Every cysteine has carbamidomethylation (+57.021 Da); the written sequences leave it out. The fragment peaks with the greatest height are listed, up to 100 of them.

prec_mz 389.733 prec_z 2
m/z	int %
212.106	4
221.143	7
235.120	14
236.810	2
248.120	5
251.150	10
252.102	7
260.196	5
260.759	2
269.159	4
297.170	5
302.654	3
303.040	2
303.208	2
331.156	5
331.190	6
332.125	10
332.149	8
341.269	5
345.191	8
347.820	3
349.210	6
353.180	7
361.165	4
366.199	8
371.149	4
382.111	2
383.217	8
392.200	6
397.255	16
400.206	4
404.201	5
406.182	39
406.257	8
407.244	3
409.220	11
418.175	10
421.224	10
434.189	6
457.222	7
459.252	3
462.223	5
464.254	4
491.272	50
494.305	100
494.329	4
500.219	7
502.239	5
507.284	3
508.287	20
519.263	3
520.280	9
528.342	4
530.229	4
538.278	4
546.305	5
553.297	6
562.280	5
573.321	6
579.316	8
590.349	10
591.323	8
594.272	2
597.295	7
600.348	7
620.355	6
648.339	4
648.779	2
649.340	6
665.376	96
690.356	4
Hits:
1) LGNPHLK: 0.80
Annotation:
260.20	y_2 +LK
397.26	y_3 +H
494.31	y_4 +P
665.38	y_6 +GN
519.26	b_5
591.32	y_5-17
648.34	y_6-17
502.24	b_5-17
491.27	a_5
406.18	GNPH internal

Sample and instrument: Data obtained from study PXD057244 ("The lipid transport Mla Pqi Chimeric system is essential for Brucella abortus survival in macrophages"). The sample analysed here came from Brucella abortus. Sample conditions: material: cell lysate; extract: Strep-tag affinity pull-down of MpcA (MagStrep XT beads). Digestion was done with trypsin. Instrument = timsTOF Pro.